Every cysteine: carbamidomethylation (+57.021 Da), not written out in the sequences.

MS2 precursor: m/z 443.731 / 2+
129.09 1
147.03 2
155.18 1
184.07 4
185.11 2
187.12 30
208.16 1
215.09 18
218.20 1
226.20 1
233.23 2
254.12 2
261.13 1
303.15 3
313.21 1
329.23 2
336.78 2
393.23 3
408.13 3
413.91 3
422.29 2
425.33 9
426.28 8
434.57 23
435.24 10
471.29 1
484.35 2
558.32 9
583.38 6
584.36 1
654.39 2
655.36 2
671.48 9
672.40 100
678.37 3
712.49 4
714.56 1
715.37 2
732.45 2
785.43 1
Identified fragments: 155.18 is y1 +K[Label:13C(6)15N(2)], 254.12 is y2 +V, 558.32 is y5 +SCG, 672.40 is y6 +N, 336.78 is y6 2+, 393.23 is y7 2+ +L, 215.09 is b2 +TL, 654.39 is y6-H2O, 655.36 is y6-NH3, 187.12 is a2, 434.57 is prec-H2O 2+
Peptide: TLNSCGVK[Label:13C(6)15N(2)]
Chance of being right: 99%
Elemental formula: C29[13C]6H63N9[15N]2O13S
Share of listed intensity explained: 68%
Backbone bonds with an ion: 5 of 7
Protein: Succinate--CoA ligase [ADP-forming] subunit alpha (sucD, P66866)
Location: 265-272
Protein's organism: Staphylococcus aureus
Observed mass: 885.447 Da

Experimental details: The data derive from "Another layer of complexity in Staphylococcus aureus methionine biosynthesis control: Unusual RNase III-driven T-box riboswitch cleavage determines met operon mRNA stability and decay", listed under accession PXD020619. The sample is from Staphylococcus aureus subsp. aureus str. Newman. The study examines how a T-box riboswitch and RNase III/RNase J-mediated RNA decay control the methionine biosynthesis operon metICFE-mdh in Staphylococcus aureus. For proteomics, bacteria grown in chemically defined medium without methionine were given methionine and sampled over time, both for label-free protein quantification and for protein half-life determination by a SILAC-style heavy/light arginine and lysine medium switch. Recorded for this sample: strain: Newman; material: cells; medium: chemically defined medium without methionine; treatment: methionine addition after methionine deprivation; dose: 10 mM methionine. Digestion: trypsin. Fragments were measured at unit resolution, so match them within 0.5 m/z.